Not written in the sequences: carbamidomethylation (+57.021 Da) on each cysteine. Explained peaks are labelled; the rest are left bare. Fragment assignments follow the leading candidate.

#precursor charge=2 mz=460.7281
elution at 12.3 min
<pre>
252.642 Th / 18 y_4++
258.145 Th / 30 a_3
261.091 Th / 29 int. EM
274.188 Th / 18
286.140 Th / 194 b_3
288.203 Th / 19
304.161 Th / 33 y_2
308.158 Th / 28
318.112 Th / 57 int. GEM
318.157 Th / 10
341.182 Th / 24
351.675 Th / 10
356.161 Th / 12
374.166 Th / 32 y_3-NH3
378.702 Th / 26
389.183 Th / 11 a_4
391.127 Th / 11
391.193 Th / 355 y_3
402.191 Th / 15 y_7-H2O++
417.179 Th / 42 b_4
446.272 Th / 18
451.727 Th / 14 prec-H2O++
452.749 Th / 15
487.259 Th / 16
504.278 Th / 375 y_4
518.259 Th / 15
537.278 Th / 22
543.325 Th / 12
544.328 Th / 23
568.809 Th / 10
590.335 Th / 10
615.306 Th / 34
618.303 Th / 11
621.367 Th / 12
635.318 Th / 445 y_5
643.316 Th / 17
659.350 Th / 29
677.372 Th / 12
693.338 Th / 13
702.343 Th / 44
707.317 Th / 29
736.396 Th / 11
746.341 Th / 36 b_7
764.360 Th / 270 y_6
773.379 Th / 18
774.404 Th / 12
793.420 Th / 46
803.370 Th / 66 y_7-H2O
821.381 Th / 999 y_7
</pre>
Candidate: VGEMISER (high, 99%)
Formula: C37H65N11O14S | Mass error: -1.8 ppm | Neutral mass: 919.442 Da | Residues whose order the peaks leave open: none

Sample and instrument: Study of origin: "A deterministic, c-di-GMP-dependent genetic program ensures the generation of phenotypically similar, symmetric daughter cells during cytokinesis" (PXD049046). In terms of species, the sample is from Myxococcus xanthus. Sample conditions: material: cells; treatment: biotin 100 µM and cephalexin 35 µg/ml; time: 4 h; medium: 1% CTT liquid medium; extract: streptavidin enrichment of biotinylated proteins, on-bead tryptic digest. Cleavage enzyme: trypsin. The instrument in this experiment was Orbitrap Exploris 480; ions were fragmented by HCD.